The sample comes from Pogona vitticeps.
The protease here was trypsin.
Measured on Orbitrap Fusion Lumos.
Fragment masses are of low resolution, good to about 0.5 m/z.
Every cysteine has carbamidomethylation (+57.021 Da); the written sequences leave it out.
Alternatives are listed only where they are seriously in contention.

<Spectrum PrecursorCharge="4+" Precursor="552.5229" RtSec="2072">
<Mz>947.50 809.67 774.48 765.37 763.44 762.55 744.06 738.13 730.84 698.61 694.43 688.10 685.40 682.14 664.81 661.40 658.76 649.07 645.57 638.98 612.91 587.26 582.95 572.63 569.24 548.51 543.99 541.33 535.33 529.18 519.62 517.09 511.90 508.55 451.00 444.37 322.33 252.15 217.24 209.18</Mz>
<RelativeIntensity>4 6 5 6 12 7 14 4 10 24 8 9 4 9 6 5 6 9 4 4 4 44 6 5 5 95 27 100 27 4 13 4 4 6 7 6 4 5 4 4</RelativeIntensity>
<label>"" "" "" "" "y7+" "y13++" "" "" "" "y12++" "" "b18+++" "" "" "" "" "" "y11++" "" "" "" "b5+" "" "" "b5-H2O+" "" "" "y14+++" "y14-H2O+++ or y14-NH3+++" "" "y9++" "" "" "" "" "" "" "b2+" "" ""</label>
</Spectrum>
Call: HNGYDPKVMKHHTDLEASK (99%)
Chemical formula: C95H147N29O30S | Intensity explained: 48% | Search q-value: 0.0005 | Protein match: Creatine kinase S-type, mitochondrial (CKMT2, A0A6J0TID5) | Protein's organism: Pogona vitticeps | Residues the ladder does not order: H1-N2, G3-D5, M9-K10, T13-S18